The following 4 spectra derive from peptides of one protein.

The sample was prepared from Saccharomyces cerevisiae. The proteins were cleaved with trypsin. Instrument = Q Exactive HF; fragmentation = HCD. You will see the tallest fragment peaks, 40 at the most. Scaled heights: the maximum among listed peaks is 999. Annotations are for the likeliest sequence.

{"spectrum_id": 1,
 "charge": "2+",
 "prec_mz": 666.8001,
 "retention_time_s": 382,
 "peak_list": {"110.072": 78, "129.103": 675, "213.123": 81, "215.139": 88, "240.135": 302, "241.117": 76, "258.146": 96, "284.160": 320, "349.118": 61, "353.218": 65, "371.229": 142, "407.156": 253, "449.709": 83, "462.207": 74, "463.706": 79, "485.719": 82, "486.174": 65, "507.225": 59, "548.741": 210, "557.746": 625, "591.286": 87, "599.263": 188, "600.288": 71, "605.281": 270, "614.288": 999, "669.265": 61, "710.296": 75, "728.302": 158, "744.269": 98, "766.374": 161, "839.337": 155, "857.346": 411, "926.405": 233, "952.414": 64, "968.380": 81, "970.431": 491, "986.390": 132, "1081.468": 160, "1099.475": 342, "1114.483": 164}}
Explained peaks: imm H (110.07), b2-H2O (240.14), b2-NH3 (241.12), b2 (258.15), b3-H2O (353.22), b3 (371.23), b7^2+ (463.71), b8^2+ (507.23), b6 (766.37), b7 (926.41)
Peptide matches:
1. KEIEEHC(cam)SMLG	confident, 99%

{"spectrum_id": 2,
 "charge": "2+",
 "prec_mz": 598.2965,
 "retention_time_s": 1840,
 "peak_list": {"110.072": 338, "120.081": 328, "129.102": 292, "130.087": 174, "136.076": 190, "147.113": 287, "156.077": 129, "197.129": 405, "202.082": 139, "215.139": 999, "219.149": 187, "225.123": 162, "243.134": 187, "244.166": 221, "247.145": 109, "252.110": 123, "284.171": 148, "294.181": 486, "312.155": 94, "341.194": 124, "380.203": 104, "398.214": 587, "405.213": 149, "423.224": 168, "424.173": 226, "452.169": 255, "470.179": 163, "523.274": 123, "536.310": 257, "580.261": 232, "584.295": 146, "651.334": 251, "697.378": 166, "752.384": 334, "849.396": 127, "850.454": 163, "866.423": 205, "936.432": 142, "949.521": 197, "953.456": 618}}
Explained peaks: imm F (120.08), y1-H2O (129.10), y1-NH3 (130.09), y1 (147.11), internal SN (202.08), a2 (215.14), b2-H2O (225.12), b2 (243.13), y2 (294.18), b3-H2O (312.16), y3-H2O (405.21), y3 (423.22), y4 (536.31), y5 (651.33), y6 (752.38), y7-NH3 (849.40), y7 (866.42), y8-NH3 (936.43), y8 (953.46)
Peptide matches:
1. ELSNTDLEFK	confident, 99%

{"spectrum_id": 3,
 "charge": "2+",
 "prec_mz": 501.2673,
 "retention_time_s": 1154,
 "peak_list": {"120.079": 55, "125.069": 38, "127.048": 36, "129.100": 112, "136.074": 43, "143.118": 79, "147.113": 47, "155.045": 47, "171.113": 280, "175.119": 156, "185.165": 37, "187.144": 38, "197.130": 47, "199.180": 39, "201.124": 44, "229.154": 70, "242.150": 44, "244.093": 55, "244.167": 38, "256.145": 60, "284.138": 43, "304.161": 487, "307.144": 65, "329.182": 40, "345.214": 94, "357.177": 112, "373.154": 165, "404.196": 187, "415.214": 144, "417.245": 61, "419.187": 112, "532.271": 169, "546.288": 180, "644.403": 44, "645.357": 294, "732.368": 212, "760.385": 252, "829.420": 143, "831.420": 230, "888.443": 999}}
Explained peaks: a2 (143.12), b2 (171.11), y1 (175.12), b3 (242.15), internal GAD (244.09), y2 (304.16), a4 (329.18), b4 (357.18), y3 (419.19), y4 (532.27), y5 (645.36), y6 (760.39), y7 (831.42), y8 (888.44)
Peptide matches:
1. IGADLIDER	confident, 99%

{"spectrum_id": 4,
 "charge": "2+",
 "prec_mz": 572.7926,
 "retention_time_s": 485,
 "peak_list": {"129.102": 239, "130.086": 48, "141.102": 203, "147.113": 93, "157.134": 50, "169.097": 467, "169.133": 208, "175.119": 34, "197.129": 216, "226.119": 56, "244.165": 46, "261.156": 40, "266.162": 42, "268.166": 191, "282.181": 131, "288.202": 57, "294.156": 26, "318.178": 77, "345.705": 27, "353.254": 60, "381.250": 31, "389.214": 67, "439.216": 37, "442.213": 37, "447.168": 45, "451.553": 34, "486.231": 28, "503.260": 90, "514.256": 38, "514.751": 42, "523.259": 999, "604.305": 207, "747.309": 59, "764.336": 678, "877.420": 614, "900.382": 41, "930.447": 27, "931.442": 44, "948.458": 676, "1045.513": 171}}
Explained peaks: y1-H2O (129.10), y1-NH3 (130.09), internal PA-CO (141.10), y1 (147.11), internal PA (169.10), a2 (169.13), b2 (197.13), y2 (261.16), b3 (268.17), internal PAI (282.18), y3 (318.18), a4 (353.25), b4 (381.25), y4 (389.21), y8^2+ (439.22), internal PAIC(cam) (442.21), internal C(cam)TNA (447.17), y5-NH3 (486.23), y5 (503.26), y10-H2O^2+ (514.26), y10-NH3^2+ (514.75), y10^2+ (523.26), y6 (604.31), y7-NH3 (747.31), y7 (764.34), y8 (877.42), y9-H2O (930.45), y9 (948.46), y10 (1045.51)
Peptide matches:
1. VPAIC(cam)TNAGNK	confident, 99%

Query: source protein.
Elongation factor 3A (YEF3, P16521).

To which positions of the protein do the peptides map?
VPAICTNAGNK (92-102), IGADLIDER (368-376), ELSNTDLEFK (640-649), KEIEEHCSMLG (873-883).

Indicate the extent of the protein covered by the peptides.
The protein has 1044 residues and they cover 41 of them (4%).